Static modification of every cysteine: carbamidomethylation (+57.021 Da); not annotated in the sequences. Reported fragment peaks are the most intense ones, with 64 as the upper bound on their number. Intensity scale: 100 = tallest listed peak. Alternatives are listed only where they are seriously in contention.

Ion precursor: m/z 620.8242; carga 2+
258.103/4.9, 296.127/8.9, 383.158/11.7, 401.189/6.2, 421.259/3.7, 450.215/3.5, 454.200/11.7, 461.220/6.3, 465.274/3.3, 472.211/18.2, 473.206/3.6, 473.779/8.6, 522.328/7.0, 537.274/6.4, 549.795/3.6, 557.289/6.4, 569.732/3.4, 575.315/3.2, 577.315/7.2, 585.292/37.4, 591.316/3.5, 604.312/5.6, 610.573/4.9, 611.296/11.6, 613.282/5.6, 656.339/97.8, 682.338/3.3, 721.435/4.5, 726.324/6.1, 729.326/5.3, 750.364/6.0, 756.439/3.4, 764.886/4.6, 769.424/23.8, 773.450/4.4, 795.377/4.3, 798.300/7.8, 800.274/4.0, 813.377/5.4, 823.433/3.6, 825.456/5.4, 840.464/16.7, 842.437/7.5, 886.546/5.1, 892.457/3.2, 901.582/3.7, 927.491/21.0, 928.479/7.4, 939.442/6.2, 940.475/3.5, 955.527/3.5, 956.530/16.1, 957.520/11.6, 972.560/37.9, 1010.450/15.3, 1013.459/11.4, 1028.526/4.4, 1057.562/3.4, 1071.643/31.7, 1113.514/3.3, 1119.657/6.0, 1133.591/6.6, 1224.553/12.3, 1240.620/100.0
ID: DPTSALPPASER
How sure: probable
Modifications: none; Monoisotopic mass: 1239.6095 Da; Mass error: +19.6 ppm; Explained intensity: 50%; Backbone bonds with an ion: 6 of 11
Fragment assignments:
258.103/4.9 (?), 296.127/8.9 (b3-H2O), 383.158/11.7 (b4-H2O), 401.189/6.2 (?), 421.259/3.7 (?), 450.215/3.5 (?), 454.200/11.7 (b5-H2O), 461.220/6.3 (?), 465.274/3.3 (?), 472.211/18.2 (b5), 473.206/3.6 (?), 473.779/8.6 (?), 522.328/7.0 (?), 537.274/6.4 (?), 549.795/3.6 (?), 557.289/6.4 (?), 569.732/3.4 (?), 575.315/3.2 (?), 577.315/7.2 (?), 585.292/37.4 (b6), 591.316/3.5 (?), 604.312/5.6 (?), 610.573/4.9 (?), 611.296/11.6 (?), 613.282/5.6 (?), 656.339/97.8 (y6), 682.338/3.3 (b7), 721.435/4.5 (?), 726.324/6.1 (?), 729.326/5.3 (?), 750.364/6.0 (?), 756.439/3.4 (?), 764.886/4.6 (?), 769.424/23.8 (y7), 773.450/4.4 (?), 795.377/4.3 (?), 798.300/7.8 (?), 800.274/4.0 (?), 813.377/5.4 (?), 823.433/3.6 (y8-NH3), 825.456/5.4 (?), 840.464/16.7 (y8), 842.437/7.5 (?), 886.546/5.1 (?), 892.457/3.2 (?), 901.582/3.7 (?), 927.491/21.0 (y9), 928.479/7.4 (?), 939.442/6.2 (?), 940.475/3.5 (?), 955.527/3.5 (?), 956.530/16.1 (?), 957.520/11.6 (?), 972.560/37.9 (?), 1010.450/15.3 (?), 1013.459/11.4 (?), 1028.526/4.4 (y10), 1057.562/3.4 (?), 1071.643/31.7 (?), 1113.514/3.3 (?), 1119.657/6.0 (?), 1133.591/6.6 (?), 1224.553/12.3 (?), 1240.620/100.0 (prec)

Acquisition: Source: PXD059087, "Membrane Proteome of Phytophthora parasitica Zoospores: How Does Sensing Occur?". Species: Phytophthora nicotianae. Recorded for this sample: material: zoospore flagella membrane fraction; time: zoospore stage; medium: V8 liquid medium, then 2% water agar for 7 days, zoospores released in water; extract: membrane-enriched (Mem-PER), SDS-PAGE gel band in-gel tryptic digest. Peptides were generated by digestion with trypsin. The mass spectrometer used for acquisition was timsTOF Pro.